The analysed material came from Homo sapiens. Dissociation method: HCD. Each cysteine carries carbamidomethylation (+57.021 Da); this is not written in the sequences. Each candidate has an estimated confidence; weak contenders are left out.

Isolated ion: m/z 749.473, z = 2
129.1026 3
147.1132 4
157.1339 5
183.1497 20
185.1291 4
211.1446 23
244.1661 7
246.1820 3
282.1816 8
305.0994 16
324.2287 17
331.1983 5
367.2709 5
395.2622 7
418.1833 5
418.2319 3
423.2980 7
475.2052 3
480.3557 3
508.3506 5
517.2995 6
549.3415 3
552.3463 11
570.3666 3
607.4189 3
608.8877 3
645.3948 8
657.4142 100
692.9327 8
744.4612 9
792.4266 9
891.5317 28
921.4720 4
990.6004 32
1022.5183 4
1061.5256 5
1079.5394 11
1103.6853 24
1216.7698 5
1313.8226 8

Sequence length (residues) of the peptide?
14 residues in total.

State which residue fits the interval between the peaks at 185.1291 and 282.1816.
The step is 97.0525; proline (P) has residue mass 97.0528 and matches it.

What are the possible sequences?
LAPIIVFVKVSSPK, probability 99%

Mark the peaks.
- y12^2, 657.41
- y9, 990.60
- y8, 891.53
- y10, 1103.69
- int PI, 211.14
- int PI-CO, 183.15
- int PII, 324.23
- y10^2, 552.35
- y7, 744.46
- y13^2, 692.93
- b3, 282.18
- y6, 645.39
- y12, 1313.82
- b4, 395.26
- int PIIV, 423.30
- y2, 244.17
- y5, 517.30
- y11, 1216.77
- b5, 508.35
- y3, 331.20
- a4, 367.27
- a2, 157.13
- b2, 185.13
- y1, 147.11
- int PIIVF, 570.37
- y11^2, 608.89
- y4, 418.23
- b6, 607.42
- a5, 480.36
- y1-H2O, 129.10

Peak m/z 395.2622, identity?
The ion b4 accounts for m/z 395.2622: the first 4 residues (LAPI), charge 1+.